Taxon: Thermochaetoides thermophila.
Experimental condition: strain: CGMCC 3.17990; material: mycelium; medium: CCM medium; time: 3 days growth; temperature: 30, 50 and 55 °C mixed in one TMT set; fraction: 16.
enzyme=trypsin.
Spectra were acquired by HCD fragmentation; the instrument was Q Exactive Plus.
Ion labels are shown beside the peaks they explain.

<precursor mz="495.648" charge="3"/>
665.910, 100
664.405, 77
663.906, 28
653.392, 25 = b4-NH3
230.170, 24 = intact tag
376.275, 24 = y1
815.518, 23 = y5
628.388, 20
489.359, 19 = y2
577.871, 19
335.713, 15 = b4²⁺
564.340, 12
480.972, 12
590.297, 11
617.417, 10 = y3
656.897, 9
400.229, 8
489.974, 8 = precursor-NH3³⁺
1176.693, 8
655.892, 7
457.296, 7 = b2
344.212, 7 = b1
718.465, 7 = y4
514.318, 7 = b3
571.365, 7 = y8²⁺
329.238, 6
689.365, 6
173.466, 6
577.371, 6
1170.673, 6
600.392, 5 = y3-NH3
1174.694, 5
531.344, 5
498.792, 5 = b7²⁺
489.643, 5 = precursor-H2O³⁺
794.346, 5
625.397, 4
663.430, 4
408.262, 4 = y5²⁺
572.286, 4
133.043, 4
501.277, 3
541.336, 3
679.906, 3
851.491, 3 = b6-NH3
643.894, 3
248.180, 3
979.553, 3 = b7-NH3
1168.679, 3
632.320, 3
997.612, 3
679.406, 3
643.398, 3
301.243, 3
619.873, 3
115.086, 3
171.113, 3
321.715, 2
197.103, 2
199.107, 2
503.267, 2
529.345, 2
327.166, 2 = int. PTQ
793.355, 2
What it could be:
1) [+229.1629]-NLGRPTQIK[+229.1629]	99%
PTMs: a TMT 6/10/11-plex tag on the N-terminus and a TMT 6/10/11-plex tag on K9
Calculated monoisotopic mass: 1483.9240 Da
Share of listed intensity explained: 33%
Neutral mass: 1483.922 Da
Likely co-fragmented peptide: [+229.1629]-GDTSVC[+57.0215]MTPAGR [z=3] - y4 (400.23); y5 (501.28); b3 (503.27); b4 (590.30); y6 (632.32); b5 (689.37)